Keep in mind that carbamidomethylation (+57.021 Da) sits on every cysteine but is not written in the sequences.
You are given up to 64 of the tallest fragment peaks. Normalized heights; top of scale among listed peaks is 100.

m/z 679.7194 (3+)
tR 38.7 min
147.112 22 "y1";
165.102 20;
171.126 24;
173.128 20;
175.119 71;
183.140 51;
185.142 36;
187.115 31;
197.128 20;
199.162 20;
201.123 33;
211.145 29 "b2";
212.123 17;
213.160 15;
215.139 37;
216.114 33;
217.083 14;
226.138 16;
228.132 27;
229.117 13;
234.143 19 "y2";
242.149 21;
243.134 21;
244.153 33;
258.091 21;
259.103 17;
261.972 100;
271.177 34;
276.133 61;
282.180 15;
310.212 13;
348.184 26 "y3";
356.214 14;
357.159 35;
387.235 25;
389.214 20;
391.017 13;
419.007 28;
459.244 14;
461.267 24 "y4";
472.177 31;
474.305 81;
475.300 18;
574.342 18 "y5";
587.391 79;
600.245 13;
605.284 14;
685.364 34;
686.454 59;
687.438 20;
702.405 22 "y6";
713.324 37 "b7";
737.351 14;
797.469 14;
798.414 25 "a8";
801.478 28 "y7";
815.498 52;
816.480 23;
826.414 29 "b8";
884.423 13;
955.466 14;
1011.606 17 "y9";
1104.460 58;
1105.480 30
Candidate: IPCVDAGLISPLVQLLNSK
Conf.: high, 90%
Close rivals: none found
Calculated monoisotopic mass: 2036.1340 Da | Error: +1.2 ppm | Explained intensity: 16% | Cleavages seen: 11 of 18 | Measured neutral mass: 2036.136 Da | Stretches of unproven order: I1-P2, C3-G7, I9-S10, P11-L12

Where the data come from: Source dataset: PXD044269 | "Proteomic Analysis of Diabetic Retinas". Sample species: Mus musculus. The sample: strain: C57BL/6J; material: retina; extract: global proteome (no glycan enrichment). enzyme=trypsin. MS/MS acquired on LTQ Orbitrap Velos.